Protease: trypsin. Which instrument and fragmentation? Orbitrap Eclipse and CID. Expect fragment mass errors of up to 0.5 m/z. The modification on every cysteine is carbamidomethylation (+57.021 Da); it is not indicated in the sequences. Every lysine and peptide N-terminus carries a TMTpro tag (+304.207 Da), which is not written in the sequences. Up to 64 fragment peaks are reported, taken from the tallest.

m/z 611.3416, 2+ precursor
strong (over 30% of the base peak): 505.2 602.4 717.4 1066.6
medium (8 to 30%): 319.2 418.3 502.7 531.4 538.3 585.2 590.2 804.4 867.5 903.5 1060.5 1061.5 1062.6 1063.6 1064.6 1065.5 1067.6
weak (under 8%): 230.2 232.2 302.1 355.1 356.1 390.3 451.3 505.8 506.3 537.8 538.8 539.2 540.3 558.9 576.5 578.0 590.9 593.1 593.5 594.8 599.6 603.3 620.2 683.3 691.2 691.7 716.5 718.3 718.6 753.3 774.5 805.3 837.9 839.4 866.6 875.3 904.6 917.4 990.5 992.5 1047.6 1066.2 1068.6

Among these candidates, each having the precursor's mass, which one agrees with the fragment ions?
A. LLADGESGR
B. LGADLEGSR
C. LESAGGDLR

The answer is A, LLADGESGR.

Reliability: 0.99
Peak annotations:
y5: 505.2
b4: 717.4
b6: 903.5
y8: 804.4
y3: 319.2
b1: 418.3
b2: 531.4
y7: 691.2
b7: 990.5
b8: 1047.6
b4 isotope: 718.3
a1: 390.3
y6: 620.2
b5: 774.5
y8 isotope: 805.3
b6 isotope: 904.6
y2: 232.2